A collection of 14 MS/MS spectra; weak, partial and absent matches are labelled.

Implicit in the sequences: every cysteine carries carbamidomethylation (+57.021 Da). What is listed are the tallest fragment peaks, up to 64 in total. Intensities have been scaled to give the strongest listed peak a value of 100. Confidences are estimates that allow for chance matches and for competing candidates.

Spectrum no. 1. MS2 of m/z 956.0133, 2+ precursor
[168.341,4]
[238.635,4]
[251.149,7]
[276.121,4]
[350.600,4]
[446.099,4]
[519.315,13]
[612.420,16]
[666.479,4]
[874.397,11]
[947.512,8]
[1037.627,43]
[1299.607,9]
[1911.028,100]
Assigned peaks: 612.420: y5+, 1037.627: y9+, 519.315: y9++, 1299.607: b14+, 1911.028: precursor+
Proposed peptide: QAAAAAAGFDPGRDVRPLK, probability 0.60
Measured neutral mass: 1910.012 Da

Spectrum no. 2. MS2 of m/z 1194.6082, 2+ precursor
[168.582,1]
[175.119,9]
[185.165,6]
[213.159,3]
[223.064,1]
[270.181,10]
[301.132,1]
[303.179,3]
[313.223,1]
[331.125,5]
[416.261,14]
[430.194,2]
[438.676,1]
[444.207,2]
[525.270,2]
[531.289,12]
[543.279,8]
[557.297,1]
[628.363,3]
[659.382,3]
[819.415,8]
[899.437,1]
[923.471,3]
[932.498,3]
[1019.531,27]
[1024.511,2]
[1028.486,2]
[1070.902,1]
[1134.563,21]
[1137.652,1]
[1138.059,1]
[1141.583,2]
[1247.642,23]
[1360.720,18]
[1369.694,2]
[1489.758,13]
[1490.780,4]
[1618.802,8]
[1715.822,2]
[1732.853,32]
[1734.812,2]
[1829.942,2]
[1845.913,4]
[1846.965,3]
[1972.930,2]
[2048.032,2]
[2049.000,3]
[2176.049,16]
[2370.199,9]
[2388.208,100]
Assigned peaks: 175.119: y1+, 303.179: y2+, 416.261: y3+, 531.289: y4+, 659.382: y5+, 819.415: y6+, 932.498: y7+, 1019.531: y8+, 1134.563: y9+, 1247.642: y10+, 1360.720: y11+, 1489.758: y12+, 1618.802: y13+, 1732.853: y14+, 1845.913: y15+, 923.471: y15++, 2048.032: y17+, 1024.511: y17++, 2176.049: y19+, 1138.059: y20++, 213.159: b2+, 270.181: b3+, 543.279: b6+, 899.437: b9+, 1028.486: b10+, 1141.583: b11+, 1369.694: b13+, 1972.930: b18+, 1715.822: y14-NH3+, 525.270: b6-H2O+, 185.165: a2+, 2388.208: precursor+, 331.125: int. GASD, 430.194: int. SDIN
Proposed peptide: IVGASDINEELIDSLCKDIQR, probability 0.99
Calculated monoisotopic mass: 2387.2002 Da | Taxon: Nitrososphaera viennensis | Measured neutral mass: 2387.202 Da

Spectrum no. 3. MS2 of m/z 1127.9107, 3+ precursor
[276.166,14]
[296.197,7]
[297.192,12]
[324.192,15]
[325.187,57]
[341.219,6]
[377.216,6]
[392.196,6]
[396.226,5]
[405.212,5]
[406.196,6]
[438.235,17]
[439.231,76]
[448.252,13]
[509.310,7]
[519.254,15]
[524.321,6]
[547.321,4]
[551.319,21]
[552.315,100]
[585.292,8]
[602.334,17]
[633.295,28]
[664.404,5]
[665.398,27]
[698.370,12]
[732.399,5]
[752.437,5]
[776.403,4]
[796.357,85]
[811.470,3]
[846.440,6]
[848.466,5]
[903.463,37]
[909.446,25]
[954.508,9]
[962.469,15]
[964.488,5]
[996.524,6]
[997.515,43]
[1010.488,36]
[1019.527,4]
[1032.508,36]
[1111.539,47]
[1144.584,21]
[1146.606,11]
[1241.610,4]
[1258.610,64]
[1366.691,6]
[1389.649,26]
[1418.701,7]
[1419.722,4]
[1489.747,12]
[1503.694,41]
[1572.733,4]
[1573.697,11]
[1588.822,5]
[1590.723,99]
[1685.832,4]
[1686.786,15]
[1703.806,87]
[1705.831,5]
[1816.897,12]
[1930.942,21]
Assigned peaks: 276.166: y2+, 377.216: y3+, 448.252: y4+, 547.321: y5+, 732.399: y7+, 846.440: y8+, 903.463: y9+, 1032.508: y10+, 1418.701: y13+, 1489.747: y14+, 1588.822: y15+, 1019.527: b9+, 1366.691: b12+
Proposed peptide: DKPFFGDLVSFISSGPVVACILEGNNAVATTR, probability 0.90
Calculated monoisotopic mass: 3380.7075 Da | Taxon: Nitrososphaera viennensis | Measured neutral mass: 3380.710 Da

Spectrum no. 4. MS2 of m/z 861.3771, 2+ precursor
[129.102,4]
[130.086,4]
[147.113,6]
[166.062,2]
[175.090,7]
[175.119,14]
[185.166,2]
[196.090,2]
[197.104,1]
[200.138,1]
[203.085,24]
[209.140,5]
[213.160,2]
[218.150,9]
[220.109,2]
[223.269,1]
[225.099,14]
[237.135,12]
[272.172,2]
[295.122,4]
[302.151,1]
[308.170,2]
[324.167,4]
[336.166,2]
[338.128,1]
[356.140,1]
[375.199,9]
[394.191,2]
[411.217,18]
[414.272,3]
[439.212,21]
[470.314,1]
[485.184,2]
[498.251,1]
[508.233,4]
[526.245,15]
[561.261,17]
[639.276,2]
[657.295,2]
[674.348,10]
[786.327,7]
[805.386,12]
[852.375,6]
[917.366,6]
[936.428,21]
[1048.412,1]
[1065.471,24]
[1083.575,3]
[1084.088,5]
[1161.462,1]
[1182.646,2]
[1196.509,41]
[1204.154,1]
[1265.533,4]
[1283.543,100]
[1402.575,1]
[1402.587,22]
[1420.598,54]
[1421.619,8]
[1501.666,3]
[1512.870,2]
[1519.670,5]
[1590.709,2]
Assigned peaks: 175.119: y1+, 375.199: y3+, 561.261: y5+, 674.348: y6+, 805.386: y7+, 936.428: y8+, 1065.471: y9+, 1196.509: y10+, 1283.543: y11+, 1420.598: y12+, 1519.670: y13+, 1590.709: y14+, 203.085: b2+, 302.151: b3+, 439.212: b4+, 526.245: b5+, 786.327: b7+, 917.366: b8+, 1048.412: b9+, 394.191: y7-H2O++, 1265.533: y11-H2O+, 1402.587: y12-H2O+, 1501.666: y13-H2O+, 508.233: b5-H2O+, 639.276: b6-H2O+, 175.090: a2+, 411.217: a4+, 498.251: a5+, 852.375: precursor-H2O++, 197.104: int. HS-CO, 209.140: int. VH-CO, 225.099: int. HS, 237.135: int. VH, 308.170: int. AVH, 324.167: int. VHS, 338.128: int. HSM-H2O, 356.140: int. HSM, 485.184: int. HSME
Proposed peptide: MAVHSMEMMIGEAER, probability 0.99
Calculated monoisotopic mass: 1720.7405 Da | Taxon: Nitrososphaera viennensis | Measured neutral mass: 1720.740 Da

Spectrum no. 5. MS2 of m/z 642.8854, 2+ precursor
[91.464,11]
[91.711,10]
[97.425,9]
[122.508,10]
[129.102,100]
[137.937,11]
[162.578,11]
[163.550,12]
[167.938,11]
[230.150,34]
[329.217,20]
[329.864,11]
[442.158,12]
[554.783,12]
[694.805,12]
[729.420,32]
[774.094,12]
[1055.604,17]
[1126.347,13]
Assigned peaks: 729.420: y7+, 1055.604: y10+, 230.150: b2+, 329.217: b3+, 129.102: y1-H2O+
Proposed peptide: TKVNIGLGVQQK, probability 0.90
Calculated monoisotopic mass: 1283.7561 Da | Taxon: Nitrososphaera viennensis | Measured neutral mass: 1283.756 Da

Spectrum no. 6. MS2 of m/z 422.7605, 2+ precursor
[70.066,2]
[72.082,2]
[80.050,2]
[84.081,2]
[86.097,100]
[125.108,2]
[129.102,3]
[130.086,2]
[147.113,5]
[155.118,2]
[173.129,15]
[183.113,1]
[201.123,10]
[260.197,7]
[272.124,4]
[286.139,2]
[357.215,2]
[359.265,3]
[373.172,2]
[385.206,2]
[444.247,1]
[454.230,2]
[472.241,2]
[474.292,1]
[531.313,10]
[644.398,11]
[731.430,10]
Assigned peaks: 147.113: y1+, 260.197: y2+, 359.265: y3+, 474.292: y4+, 531.313: y5+, 644.398: y6+, 731.430: y7+, 201.123: b2+, 129.102: y1-H2O+, 130.086: y1-NH3+, 357.215: y7-H2O++, 183.113: b2-H2O+, 173.129: a2+, 272.124: int. GDV, 286.139: int. IGD, 373.172: int. SIGD, 385.206: int. IGDV, 72.082: immonium V, 84.081: immonium K-NH3, 86.097: immonium L/I
Proposed peptide: LSIGDVLK, probability 0.99
Calculated monoisotopic mass: 843.5066 Da | Taxon: Nitrososphaera viennensis | Measured neutral mass: 843.506 Da

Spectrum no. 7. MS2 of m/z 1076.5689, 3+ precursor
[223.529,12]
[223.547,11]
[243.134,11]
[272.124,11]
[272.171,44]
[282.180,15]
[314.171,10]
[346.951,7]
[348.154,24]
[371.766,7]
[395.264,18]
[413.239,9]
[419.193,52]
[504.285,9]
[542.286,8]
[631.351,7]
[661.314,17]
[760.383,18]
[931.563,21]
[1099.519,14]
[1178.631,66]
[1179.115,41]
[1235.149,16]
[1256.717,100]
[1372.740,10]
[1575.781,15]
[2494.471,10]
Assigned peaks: 931.563: y8+, 1256.717: y11+, 1575.781: y14+, 348.154: b3+, 419.193: b4+, 661.314: b6+, 760.383: b7+, 243.134: int. LE, 272.124: int. AEA, 282.180: int. PLA, 314.171: int. EAL, 395.264: int. IPLA, 413.239: int. ALEV
Proposed peptide: FAEALEVIPLALAENAGM(+15.99)DPIDTLTELRAK, probability 0.60
Measured neutral mass: 3226.685 Da

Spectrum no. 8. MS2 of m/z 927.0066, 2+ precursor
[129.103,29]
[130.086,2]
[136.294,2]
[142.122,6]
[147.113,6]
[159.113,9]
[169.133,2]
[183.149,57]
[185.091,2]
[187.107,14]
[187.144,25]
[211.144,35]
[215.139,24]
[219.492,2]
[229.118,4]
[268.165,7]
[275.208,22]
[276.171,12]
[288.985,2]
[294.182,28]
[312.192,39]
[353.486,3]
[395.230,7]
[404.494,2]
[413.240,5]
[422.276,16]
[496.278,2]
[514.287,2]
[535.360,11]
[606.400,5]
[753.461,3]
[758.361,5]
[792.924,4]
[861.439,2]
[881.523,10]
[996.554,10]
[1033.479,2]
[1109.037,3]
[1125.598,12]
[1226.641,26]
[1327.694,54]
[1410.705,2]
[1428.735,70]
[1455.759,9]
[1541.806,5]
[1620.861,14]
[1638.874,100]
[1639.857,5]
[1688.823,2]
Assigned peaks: 147.113: y1+, 275.208: y2+, 422.276: y3+, 535.360: y4+, 606.400: y5+, 753.461: y6+, 881.523: y7+, 996.554: y8+, 1125.598: y9+, 1226.641: y10+, 1327.694: y11+, 1428.735: y12+, 1638.874: y14+, 215.139: b2+, 312.192: b3+, 129.103: y1-H2O+, 130.086: y1-NH3+, 1620.861: y14-H2O+, 294.182: b3-H2O+, 187.144: a2+, 183.149: int. PL-CO, 211.144: int. PL, 276.171: int. FK, 413.240: int. TPLT, 514.287: int. PLTTT
Proposed peptide: ITPLTTTEDQFALFKK, probability 0.99
Calculated monoisotopic mass: 1851.9982 Da | Taxon: Nitrososphaera viennensis | Measured neutral mass: 1851.999 Da

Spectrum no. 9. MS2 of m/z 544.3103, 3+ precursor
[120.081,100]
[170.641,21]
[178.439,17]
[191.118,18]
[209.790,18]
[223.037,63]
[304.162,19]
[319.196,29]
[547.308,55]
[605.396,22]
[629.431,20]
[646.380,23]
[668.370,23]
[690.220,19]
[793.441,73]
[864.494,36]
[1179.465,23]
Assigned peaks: 319.196: y3+, 547.308: y5+, 646.380: y6+, 793.441: y7+, 864.494: y8+, 668.370: b8+, 120.081: immonium F
Proposed peptide: LGLAGNAAVAFVDLATK, probability 0.90
Calculated monoisotopic mass: 1629.9090 Da | Taxon: Nitrososphaera viennensis | Measured neutral mass: 1629.909 Da

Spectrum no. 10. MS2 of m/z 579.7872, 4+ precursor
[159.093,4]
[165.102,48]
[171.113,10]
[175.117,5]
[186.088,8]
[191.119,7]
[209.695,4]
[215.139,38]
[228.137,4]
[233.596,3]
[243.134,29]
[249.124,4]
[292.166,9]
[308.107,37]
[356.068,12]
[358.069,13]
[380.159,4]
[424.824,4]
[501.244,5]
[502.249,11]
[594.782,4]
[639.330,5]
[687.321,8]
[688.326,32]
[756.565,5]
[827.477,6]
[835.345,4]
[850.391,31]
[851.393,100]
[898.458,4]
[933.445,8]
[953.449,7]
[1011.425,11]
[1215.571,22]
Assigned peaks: 639.330: y5+, 933.445: y7+, 1215.571: y10+, 171.113: b2+
Proposed peptide: GILEFSYKYPGQYMFHAHK, probability 0.60
Measured neutral mass: 2315.120 Da

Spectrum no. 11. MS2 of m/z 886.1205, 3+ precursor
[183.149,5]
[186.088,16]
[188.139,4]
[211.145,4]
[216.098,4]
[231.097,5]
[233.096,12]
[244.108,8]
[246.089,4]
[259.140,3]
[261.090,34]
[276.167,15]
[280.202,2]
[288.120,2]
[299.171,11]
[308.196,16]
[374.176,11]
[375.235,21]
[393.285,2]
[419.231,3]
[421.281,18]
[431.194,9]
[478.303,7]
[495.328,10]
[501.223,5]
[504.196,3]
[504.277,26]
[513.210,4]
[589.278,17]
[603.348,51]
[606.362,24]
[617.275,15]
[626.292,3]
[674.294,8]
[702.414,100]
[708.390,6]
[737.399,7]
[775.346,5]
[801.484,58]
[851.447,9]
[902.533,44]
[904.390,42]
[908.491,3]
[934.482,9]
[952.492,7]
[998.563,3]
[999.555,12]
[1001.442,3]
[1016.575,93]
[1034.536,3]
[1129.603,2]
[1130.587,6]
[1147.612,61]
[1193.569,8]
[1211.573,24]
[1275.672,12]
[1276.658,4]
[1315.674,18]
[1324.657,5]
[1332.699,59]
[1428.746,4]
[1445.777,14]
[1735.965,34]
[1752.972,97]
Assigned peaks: 276.167: y2+, 375.235: y3+, 504.277: y4+, 603.348: y5+, 702.414: y6+, 801.484: y7+, 902.533: y8+, 1016.575: y9+, 1147.612: y10+, 1275.672: y11+, 1332.699: y12+, 1445.777: y13+, 1752.972: y16+, 261.090: b2+, 374.176: b3+, 431.194: b4+, 617.275: b5+, 674.294: b6+, 775.346: b7+, 904.390: b8+, 1001.442: b9+, 1211.573: b11+, 1324.657: b12+, 259.140: y2-NH3+, 998.563: y9-H2O+, 999.555: y9-NH3+, 1129.603: y10-H2O+, 1130.587: y10-NH3+, 1315.674: y12-NH3+, 1428.746: y13-NH3+, 1193.569: b11-H2O+, 233.096: a2+, 589.278: a5+, 183.149: int. PL-CO, 186.088: int. GQ, 211.145: int. PL, 216.098: int. NT, 231.097: int. TE, 244.108: int. GW, 246.089: int. MN, 288.120: int. GTE, 299.171: int. LGQ, 308.196: int. PPL, 421.281: int. PPLL, 478.303: int. PPLLG, 606.362: int. PPLLGQ
Proposed peptide: MELGWGTEPPLLGQMNTVVVEVTR, probability 0.99
Calculated monoisotopic mass: 2655.3400 Da | Taxon: Nitrososphaera viennensis | Measured neutral mass: 2655.340 Da

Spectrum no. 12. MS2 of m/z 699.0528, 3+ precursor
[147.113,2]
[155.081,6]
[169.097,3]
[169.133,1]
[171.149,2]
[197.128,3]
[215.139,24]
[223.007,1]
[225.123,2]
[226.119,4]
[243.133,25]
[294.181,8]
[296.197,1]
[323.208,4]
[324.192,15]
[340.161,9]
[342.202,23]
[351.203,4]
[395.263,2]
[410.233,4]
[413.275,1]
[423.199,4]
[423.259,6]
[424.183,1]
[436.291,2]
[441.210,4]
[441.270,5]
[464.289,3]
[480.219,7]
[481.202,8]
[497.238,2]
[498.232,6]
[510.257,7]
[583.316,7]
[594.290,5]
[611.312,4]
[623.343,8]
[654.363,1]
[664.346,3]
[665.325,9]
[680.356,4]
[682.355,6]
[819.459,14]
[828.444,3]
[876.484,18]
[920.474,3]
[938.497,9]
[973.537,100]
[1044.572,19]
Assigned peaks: 147.113: y1+, 294.181: y2+, 510.257: y4+, 623.343: y5+, 819.459: y7+, 410.233: y7++, 876.484: y8+, 973.537: y9+, 1044.572: y10+, 243.133: b2+, 342.202: b3+, 441.270: b4+, 938.497: b10+, 225.123: b2-H2O+, 324.192: b3-H2O+, 423.259: b4-H2O+, 920.474: b10-H2O+, 215.139: a2+, 413.275: a4+, 155.081: int. PG, 169.097: int. PA, 169.133: int. VP-CO, 197.128: int. VP, 226.119: int. PAG, 296.197: int. VVP, 340.161: int. PAGN, 351.203: int. PGPV, 441.210: int. PAGNT, 464.289: int. PGPVL, 498.232: int. PAGNTG
Proposed peptide: EIVVPAGNTGIAPGPVLSEFK, probability 0.99
Calculated monoisotopic mass: 2094.1361 Da | Taxon: Nitrososphaera viennensis | Measured neutral mass: 2094.137 Da

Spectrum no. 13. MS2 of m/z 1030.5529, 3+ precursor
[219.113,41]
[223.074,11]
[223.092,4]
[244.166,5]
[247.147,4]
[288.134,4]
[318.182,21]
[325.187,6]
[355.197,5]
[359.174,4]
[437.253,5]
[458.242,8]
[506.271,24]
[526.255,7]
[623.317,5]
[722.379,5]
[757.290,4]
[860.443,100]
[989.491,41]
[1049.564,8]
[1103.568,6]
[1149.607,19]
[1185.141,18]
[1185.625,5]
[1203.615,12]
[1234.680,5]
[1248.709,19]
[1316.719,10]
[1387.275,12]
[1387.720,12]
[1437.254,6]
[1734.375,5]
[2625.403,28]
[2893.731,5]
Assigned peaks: 506.271: y4+, 860.443: y7+, 989.491: y8+, 1203.615: y10+, 2625.403: y24+, 219.113: b2+, 318.182: b3+, 623.317: b6+, 722.379: b7+, 1248.709: b12+, 526.255: int. PGEEI
Proposed peptide: FAVFSAVASLVRPGEEIITIEPAWPAYR, probability 0.90
Calculated monoisotopic mass: 3088.6386 Da | Taxon: Nitrososphaera viennensis | Measured neutral mass: 3088.637 Da

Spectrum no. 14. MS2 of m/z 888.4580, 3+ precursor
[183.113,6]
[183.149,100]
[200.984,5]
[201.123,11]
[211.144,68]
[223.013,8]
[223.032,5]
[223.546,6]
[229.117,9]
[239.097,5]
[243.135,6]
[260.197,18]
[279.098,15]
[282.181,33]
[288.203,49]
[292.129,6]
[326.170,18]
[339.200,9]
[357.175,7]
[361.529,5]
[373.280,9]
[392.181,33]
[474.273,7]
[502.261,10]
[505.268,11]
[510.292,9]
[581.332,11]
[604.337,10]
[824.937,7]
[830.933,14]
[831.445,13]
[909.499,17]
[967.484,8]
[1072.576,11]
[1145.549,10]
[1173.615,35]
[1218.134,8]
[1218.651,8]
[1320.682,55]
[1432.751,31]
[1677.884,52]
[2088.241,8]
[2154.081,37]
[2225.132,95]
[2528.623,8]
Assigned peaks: 581.332: y5+, 909.499: y8+, 1072.576: y9+, 1173.615: y10+, 1320.682: y11+, 967.484: y16++, 2154.081: y18+, 2225.132: y19+, 1218.134: y21++, 229.117: b2+, 326.170: b3+, 510.292: b5+, 339.200: y6-NH3++, 201.123: a2+, 282.181: int. PLA, 292.129: int. AGY, 357.175: int. LEN
Proposed peptide: LDPLAGYLENEKFTYSQLTSFVK, probability 0.90
Calculated monoisotopic mass: 2662.3530 Da | Taxon: Nitrososphaera viennensis | Measured neutral mass: 2662.352 Da

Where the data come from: Sampled organism(s): Nitrososphaera viennensis EN76. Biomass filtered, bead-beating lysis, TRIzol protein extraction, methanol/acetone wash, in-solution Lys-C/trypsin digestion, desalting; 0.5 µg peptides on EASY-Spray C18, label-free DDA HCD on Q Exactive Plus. Enzyme: trypsin. Data were collected on Q Exactive Plus. Fragment peaks have been charge-reduced to 1+ wherever their charge could be determined.